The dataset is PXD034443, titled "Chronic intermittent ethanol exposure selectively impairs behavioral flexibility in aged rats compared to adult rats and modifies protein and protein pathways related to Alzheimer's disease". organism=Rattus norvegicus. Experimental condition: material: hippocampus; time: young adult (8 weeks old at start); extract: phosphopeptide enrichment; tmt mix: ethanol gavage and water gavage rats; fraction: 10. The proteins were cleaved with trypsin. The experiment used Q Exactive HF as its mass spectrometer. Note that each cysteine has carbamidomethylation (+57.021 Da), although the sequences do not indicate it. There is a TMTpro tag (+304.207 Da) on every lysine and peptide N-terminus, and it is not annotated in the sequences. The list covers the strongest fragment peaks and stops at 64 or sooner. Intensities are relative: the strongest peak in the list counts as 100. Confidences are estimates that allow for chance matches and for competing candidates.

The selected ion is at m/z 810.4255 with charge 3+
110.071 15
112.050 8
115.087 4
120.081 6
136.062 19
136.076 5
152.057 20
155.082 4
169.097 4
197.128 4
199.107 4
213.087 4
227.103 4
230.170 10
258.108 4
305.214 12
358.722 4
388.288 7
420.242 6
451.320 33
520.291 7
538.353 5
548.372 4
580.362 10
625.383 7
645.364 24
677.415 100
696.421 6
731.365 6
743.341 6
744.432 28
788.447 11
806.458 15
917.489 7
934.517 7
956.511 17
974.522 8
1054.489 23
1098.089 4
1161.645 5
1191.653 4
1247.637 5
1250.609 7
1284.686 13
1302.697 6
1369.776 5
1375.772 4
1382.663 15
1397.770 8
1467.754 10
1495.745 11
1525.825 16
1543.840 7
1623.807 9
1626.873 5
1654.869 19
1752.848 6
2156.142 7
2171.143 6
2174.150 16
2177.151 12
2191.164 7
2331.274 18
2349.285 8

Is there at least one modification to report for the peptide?
Yes. To report: phosphorylation on S3.

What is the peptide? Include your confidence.
DRS(+79.97)VPDLTGGLQEPEK
Posterior probability: 99%

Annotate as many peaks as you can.
m/z 197.128: internal VP
m/z 199.107: internal EP-CO
m/z 213.087: internal PD
m/z 227.103: internal EP
m/z 258.108: internal QE
m/z 305.214: intact tag
m/z 420.242: b1
m/z 451.320: y1
m/z 580.362: y2
m/z 645.364: b3-H3PO4
m/z 677.415: y3
m/z 743.341: b3
m/z 744.432: b4-H3PO4
m/z 788.447: y4-H2O
m/z 806.458: y4
m/z 917.489: y5-NH3
m/z 934.517: y5
m/z 956.511: b6-H3PO4
m/z 1054.489: b6
m/z 1161.645: y8
m/z 1250.609: b8-H2O
m/z 1284.686: b10-H3PO4
m/z 1375.772: y10
m/z 1382.663: b10
m/z 1397.770: b11-H3PO4
m/z 1467.754: a11
m/z 1495.745: b11
m/z 1525.825: b12-H3PO4
m/z 1623.807: b12
m/z 1654.869: b13-H3PO4
m/z 1752.848: b13

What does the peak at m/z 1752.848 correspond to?
m/z 1752.848 is due to b13, that is, the first 13 residues (DRSVPDLTGGLQE), charge 1+.

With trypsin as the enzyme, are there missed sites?
The count is 1, after R2.

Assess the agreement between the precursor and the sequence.
The computed m/z is 810.4238; the error is therefore +2.1 ppm.

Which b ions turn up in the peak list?
b1, b3, b6, b10, b11, b12 and b13.